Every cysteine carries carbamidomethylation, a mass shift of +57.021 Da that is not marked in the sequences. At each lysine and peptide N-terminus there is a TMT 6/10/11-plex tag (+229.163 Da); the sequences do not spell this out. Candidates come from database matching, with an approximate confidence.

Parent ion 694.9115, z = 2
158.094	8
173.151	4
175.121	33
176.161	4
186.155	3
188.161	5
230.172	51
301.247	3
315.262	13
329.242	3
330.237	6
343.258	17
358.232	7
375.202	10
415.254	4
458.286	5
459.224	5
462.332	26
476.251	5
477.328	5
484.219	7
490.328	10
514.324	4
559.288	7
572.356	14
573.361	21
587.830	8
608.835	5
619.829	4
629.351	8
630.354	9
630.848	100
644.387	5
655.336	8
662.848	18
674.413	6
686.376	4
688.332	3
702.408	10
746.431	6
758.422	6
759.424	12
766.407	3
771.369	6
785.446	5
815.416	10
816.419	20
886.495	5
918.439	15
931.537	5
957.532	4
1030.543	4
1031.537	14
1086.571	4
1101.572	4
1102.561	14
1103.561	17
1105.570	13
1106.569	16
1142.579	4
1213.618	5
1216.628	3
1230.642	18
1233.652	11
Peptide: VEPIEDTK
ID confidence: fairly confident
PTMs: only the fixed ones
Formula: C56[13C]8H107N11[15N]2O20
Calculated mass: 1387.7964 Da
Precursor mass error: +8.6 ppm
Share of listed intensity explained: 10%
Cleavages seen: 3 of 7
Protein match: Type IV pilus assembly PilZ (Dhaf_4131, B8FTP8)
Position in protein: 171-178
Precursor neutral mass: 1387.808 Da
Peak labels: 230.172 is tag ion, 301.247 is a1, 329.242 is b1, 458.286 is b2, 477.328 is y2, 931.537 is y6

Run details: The sample is from Desulfitobacterium hafniense DCB-2. Experimental condition: strain: DCB-2; material: cells; extract: OFF-Gel peptide fraction; fraction: 01. The peptides come from proteins digested with trypsin. Mass spectrometer: Orbitrap Fusion Lumos. Fragmentation method: HCD.